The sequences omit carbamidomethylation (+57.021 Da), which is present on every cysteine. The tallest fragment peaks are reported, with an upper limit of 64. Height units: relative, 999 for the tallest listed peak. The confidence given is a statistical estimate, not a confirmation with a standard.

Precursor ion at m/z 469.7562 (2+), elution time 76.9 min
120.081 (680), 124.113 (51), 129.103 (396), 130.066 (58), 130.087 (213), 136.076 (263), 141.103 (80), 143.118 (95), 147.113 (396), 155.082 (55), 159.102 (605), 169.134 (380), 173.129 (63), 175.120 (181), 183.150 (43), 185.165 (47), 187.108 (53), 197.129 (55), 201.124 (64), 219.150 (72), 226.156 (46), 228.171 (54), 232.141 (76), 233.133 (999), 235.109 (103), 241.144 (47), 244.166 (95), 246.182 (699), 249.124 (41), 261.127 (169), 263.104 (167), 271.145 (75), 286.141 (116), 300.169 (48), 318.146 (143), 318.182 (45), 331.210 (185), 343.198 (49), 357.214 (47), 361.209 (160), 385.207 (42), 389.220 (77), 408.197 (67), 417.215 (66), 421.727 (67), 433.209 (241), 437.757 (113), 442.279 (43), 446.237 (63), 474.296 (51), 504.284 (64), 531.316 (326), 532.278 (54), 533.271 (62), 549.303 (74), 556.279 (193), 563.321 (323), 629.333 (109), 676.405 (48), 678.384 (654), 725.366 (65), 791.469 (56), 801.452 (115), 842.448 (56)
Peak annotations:
147.113,y1
246.182,y2
361.209,y3
474.296,y4
531.316,y5
678.384,y6
791.469,y7
261.127,b2
408.197,b3
129.103,y1-18
130.087,y1-17
228.171,y2-18
343.198,y3-18
197.129,b2-64
629.333,b6-64
233.133,a2
437.757,precursor-64(2+)
286.141,int GID
318.182,int IFG
385.207,int GIDV
433.209,int FGID
120.081,imm F
Assignment: M(ox)IFGIDVK
Confidence in the match: confident
Mods: oxidation on M1 | Chemical formula: C43H71N9O12S | Precursor error: +3.8 ppm | Bonds covered: 7 of 7 | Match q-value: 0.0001 | Protein's organism: Homo sapiens | Order taken from the database: none

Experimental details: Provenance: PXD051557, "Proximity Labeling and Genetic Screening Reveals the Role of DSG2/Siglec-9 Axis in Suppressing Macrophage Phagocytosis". Species of origin: Homo sapiens. Peptides were generated by digestion with trypsin. Instrument: Q Exactive, HCD.